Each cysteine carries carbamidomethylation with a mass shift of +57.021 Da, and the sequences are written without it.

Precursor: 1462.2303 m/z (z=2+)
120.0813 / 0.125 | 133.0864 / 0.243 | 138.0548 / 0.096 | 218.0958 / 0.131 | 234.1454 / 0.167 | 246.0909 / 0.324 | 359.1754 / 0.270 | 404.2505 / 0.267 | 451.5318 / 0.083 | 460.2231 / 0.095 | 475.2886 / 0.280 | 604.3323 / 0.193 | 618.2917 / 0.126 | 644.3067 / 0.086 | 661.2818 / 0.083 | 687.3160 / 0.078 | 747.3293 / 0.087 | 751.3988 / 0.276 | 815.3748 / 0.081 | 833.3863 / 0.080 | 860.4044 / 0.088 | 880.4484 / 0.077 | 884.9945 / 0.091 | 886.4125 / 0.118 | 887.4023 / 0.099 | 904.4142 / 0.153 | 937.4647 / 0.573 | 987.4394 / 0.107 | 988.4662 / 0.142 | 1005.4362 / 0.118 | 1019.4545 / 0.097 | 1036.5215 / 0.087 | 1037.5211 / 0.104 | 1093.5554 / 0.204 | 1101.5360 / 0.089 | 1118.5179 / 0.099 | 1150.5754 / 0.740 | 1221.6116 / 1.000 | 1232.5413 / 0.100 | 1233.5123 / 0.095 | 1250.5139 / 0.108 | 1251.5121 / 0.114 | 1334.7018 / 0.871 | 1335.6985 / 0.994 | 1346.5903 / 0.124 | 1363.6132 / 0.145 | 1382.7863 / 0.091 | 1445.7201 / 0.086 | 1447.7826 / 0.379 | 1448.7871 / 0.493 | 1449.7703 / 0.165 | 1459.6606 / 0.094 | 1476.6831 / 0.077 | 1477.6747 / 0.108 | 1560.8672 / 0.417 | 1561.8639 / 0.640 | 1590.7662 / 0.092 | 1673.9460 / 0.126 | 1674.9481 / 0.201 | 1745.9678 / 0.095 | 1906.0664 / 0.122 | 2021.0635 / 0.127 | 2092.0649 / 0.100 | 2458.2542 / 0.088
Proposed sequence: NMITGTSQADCAILIIAGGVGEFEAGISK (confidence 99%)
Chemical formula: C125H207N33O43S2; Bond coverage: 21 of 28; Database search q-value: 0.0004; Species: Saccharomyces cerevisiae; Observed mass: 2922.446 Da
Annotation:
- 120.0813: imm(F)
- 218.0958: a2
- 234.1454: y2
- 246.0909: b2
- 359.1754: b3
- 404.2505: y4
- 460.2231: b4
- 475.2886: y5
- 604.3323: y6
- 618.2917: b6
- 687.3160: b7-H2O
- 751.3988: y7
- 815.3748: b8-H2O
- 833.3863: b8
- 880.4484: y8
- 886.4125: b9-H2O
- 887.4023: b9-NH3
- 904.4142: b9
- 937.4647: y9
- 1019.4545: b10
- 1093.5554: y11
- 1150.5754: y12
- 1221.6116: y13
- 1250.5139: b12
- 1251.5121: b12 iso1
- 1334.7018: y14
- 1335.6985: y14 iso1
- 1363.6132: b13
- 1447.7826: y15
- 1448.7871: y15 iso1
- 1459.6606: b14-NH3
- 1476.6831: b14
- 1477.6747: b14 iso1
- 1560.8672: y16
- 1561.8639: y16 iso1
- 1673.9460: y17
- 1674.9481: y17 iso1

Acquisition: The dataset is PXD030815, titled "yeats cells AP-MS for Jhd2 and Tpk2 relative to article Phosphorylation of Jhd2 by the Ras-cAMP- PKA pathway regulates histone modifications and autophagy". Material from Saccharomyces cerevisiae was analysed. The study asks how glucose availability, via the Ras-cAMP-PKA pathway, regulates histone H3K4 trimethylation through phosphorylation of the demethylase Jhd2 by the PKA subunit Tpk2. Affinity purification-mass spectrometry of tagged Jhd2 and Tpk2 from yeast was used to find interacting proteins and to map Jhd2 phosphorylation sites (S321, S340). Sample conditions: material: affinity-purified protein complexes from cell lysate; medium: YPD rich medium; time: grown to OD600 1.0; extract: anti-FLAG or IgG bead affinity purification, on-bead trypsin digest. Proteins were proteolysed with trypsin. Tandem mass spectra were obtained on Q Exactive HF by means of HCD fragmentation.